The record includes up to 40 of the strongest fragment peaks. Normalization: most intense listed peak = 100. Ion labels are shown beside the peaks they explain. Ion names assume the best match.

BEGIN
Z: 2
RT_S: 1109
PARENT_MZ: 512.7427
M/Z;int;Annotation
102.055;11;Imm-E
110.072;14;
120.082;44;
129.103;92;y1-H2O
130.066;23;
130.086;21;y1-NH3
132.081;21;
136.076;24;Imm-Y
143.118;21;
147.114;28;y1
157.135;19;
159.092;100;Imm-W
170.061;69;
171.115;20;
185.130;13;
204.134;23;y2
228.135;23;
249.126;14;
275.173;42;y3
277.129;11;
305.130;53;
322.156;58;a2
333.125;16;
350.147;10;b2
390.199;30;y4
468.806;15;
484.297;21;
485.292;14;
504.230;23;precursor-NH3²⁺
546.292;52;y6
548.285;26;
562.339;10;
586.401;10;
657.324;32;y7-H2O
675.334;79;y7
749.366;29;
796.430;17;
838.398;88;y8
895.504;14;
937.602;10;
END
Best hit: WYEGVDAGK
Posterior probability: 99%
PTMs: none
Molecular formula: C47H65N11O15
Mass error: +4.6 ppm
Explained intensity: 57%
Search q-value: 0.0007
Order not fixed by the main ion series: G4-V5

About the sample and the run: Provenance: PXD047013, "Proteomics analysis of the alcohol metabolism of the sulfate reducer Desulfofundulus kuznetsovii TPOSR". Sample species: Desulfofundulus sp. TPOSR. Cleaved with trypsin. Instrument = Orbitrap Exploris 480; fragmentation = HCD.